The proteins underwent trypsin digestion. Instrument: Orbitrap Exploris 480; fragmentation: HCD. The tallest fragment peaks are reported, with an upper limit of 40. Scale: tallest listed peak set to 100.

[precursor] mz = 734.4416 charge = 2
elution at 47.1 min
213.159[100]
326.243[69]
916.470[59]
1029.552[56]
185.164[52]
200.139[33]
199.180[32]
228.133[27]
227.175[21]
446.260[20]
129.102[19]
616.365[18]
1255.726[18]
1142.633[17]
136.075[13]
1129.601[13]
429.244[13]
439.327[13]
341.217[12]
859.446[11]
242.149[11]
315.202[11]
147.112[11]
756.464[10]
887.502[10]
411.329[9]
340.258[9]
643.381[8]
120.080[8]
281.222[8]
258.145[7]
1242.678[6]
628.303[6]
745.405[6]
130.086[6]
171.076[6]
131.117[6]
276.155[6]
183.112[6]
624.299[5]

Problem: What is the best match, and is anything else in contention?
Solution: IVLILGNEGLGIEK, 99%

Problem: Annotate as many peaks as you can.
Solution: 129.10 = y(1)-H2O+, 130.09 = y(1)-NH3+, 147.11 = y(1)+, 185.16 = a(2)+, 199.18 = LI-CO internal, 213.16 = b(2)+, 227.18 = LI internal, 258.15 = y(2)-H2O+, 276.16 = y(2)+, 326.24 = b(3)+, 340.26 = LIL internal, 411.33 = a(4)+, 439.33 = b(4)+, 446.26 = y(4)+, 616.37 = y(6)+, 745.41 = y(7)+, 859.45 = y(8)+, 916.47 = y(9)+, 1029.55 = y(10)+, 1142.63 = y(11)+, 1255.73 = y(12)+
Likely also present: NLINQMLTINPAK/2 at m/z 735.41, with 228.13 = b(2)+, 315.20 = y(3)+, 341.22 = b(3)+, 429.24 = y(4)+, 756.46 = y(7)+, 887.50 = y(8)+, 1129.60 = y(10)+, 1242.68 = y(11)+